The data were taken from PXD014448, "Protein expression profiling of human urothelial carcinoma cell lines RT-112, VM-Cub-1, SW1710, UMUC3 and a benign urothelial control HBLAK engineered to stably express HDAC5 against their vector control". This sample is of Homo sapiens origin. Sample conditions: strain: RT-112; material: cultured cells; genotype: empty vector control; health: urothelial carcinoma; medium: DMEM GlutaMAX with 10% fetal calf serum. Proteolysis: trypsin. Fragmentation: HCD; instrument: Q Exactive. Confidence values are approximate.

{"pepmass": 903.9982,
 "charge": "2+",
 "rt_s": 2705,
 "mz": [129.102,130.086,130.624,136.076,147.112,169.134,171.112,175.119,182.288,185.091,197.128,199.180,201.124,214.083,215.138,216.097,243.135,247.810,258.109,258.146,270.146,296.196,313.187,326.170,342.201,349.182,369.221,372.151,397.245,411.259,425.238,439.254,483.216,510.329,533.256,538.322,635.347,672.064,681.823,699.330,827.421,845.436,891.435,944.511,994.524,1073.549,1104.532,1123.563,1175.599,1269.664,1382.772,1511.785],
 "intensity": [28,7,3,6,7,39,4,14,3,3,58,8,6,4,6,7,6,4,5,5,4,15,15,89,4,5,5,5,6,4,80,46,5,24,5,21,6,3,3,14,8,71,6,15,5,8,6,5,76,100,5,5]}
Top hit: VPVELPVEVPSKQEEK (99%)
Mods: none
Molecular formula: C81H135N19O27
Calculated mass: 1805.9775 Da
Mass error: +2.4 ppm
Measured neutral mass: 1805.982 Da
Residues the ladder does not order: V1-P2, P6-V7, P10-K12, Q13-E15
Fragment ions:
147.11,y1 +K
533.26,y4 +QEE
845.44,y7 +PSK
944.51,y8 +V
1073.55,y9 +E
1269.66,y11 +PV
1511.79,y13 +EL
197.13,b2 +VP
296.20,b3 +V
425.24,b4 +E
538.32,b5 +L
129.10,y1-H2O
130.09,y1-NH3
258.15,y2-H2O
827.42,y7-H2O
169.13,a2
397.25,a4
510.33,a5
185.09,int. PS
215.14,int. EL-CO
243.14,int. EL
258.11,int. QE
313.19,int. PSK
326.17,int. PVE
342.20,int. VEL
439.25,int. PVEL
699.33,int. PSKQEE